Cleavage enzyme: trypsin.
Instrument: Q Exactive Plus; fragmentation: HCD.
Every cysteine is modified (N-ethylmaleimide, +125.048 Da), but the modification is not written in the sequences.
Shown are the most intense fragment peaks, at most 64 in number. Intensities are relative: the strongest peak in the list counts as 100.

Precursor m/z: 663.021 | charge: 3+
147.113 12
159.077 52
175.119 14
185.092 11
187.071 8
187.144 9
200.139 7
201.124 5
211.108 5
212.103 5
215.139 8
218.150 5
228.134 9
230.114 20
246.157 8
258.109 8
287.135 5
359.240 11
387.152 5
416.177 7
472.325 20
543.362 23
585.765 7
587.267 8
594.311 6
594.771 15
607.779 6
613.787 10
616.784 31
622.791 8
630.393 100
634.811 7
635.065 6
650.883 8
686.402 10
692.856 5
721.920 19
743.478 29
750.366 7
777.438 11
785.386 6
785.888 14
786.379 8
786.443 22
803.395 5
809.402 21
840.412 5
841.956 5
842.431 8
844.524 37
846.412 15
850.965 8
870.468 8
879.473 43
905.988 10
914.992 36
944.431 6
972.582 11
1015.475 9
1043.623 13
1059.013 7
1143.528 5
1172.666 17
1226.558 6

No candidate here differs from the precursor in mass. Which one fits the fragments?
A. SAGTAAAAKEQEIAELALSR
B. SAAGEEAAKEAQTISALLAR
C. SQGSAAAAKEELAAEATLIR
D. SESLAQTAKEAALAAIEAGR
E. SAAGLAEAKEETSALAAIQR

Option B.

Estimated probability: 99%
Assigned peaks: b_2 159.077; y_1 175.119; int GE 187.071; int TI-CO 187.144; int AK 200.139; int IS 201.124; b_3-H2O 212.103; int TI 215.139; b_3 230.114; y_2 246.157; int AGE 258.109; b_4 287.135; y_3 359.240; int AGEE 387.152; b_5 416.177; y_4 472.325; y_5 543.362; b_13-H2O^2 613.787; b_13^2 622.791; y_6 630.393; y_12^2 650.883; y_13^2 686.402; y_14^2 721.920; y_7 743.478; y_15-H2O^2 777.438; y_15^2 786.443; y_16-H2O^2 841.956; y_8 844.524; y_16^2 850.965; y_17-H2O^2 870.468; y_17^2 879.473; y_18-H2O^2 905.988; y_18^2 914.992; b_10 944.431; y_9 972.582; b_11 1015.475; y_10 1043.623; b_12 1143.528; y_11 1172.666; b_13-H2O 1226.558